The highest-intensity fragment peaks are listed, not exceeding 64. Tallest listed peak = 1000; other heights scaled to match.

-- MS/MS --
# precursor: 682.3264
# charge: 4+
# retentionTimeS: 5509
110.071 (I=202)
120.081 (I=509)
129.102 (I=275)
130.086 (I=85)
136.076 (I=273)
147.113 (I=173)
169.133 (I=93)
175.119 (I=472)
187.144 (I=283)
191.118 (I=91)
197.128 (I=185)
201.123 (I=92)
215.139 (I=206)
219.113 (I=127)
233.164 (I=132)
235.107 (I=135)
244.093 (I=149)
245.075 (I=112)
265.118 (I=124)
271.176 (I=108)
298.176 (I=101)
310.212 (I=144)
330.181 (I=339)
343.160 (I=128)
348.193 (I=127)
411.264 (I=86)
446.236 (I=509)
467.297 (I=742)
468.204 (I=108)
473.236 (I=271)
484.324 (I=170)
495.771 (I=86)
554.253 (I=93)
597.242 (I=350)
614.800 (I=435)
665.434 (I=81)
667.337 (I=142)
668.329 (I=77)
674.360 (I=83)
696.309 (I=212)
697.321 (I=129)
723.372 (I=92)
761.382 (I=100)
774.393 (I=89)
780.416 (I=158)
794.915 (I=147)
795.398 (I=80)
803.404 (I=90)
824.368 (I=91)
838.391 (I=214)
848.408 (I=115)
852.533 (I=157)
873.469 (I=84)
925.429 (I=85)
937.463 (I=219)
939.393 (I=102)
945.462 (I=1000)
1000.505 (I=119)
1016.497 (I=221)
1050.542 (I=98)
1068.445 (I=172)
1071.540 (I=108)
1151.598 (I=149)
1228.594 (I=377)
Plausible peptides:
1) HAC(cam)VEVQDEVAFIPNDVHFEKDK 0.90
Molecular formula: C120H180N32O39S
Monoisotopic mass: 2725.2806 Da
Error: -1.5 ppm
Share of listed intensity explained: 27%
Backbone bonds with an ion: 9 of 22
From protein: DNA mismatch repair protein Msh2 (Msh2, P43247)
Protein positions: 639-661
Measured neutral mass: 2725.276 Da
Peaks accounted for:
imm F: 120.081
y10++: 614.800
y10+: 1228.594
b5+: 597.242
y1-H2O+: 129.102
b6+: 696.309
imm H: 110.071
y1+: 147.113
b9+: 1068.445
internal VQD: 343.160
b4+: 468.204
b8+: 939.393
b7+: 824.368
y6+: 803.404
y1-NH3+: 130.086

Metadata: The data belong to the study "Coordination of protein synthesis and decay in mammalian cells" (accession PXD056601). The biological material was derived from Mus musculus. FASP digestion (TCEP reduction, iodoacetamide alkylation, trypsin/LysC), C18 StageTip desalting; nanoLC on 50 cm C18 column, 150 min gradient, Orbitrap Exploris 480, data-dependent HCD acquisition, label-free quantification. Enzymatic digestion was performed using trypsin. Acquisition details: instrument Orbitrap Exploris 480, fragmentation HCD.